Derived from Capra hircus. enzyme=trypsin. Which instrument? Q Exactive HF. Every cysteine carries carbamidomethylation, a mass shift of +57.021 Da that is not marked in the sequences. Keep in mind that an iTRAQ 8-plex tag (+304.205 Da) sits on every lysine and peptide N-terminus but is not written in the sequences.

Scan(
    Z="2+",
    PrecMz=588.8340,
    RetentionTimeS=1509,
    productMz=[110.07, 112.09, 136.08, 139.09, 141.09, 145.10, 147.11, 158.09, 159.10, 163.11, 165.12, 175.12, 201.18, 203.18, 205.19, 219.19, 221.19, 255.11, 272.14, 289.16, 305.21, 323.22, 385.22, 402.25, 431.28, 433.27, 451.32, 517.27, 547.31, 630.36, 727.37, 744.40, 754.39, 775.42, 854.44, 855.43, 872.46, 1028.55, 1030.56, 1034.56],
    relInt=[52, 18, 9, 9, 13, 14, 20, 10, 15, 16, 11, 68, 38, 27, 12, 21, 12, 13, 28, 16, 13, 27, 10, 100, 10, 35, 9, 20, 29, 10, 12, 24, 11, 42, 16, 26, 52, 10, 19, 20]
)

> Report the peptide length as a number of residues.
Peptide length = 7 residues.

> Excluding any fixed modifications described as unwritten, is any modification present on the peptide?
Nope.

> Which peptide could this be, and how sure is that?
* QNIDINR (probable)

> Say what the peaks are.
112.09 imm(R-NH3)
158.09 y1-NH3
175.12 y1
272.14 y2-NH3
289.16 y2
385.22 y3-NH3
402.25 y3
433.27 b1
517.27 y4
547.31 b2
630.36 y5
727.37 y6-NH3
744.40 y6
775.42 b4

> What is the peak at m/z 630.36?
Ion y5 is the peak at m/z 630.36: the last 5 residues (IDINR), charge 1+.

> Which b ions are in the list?
b1, b2 and b4.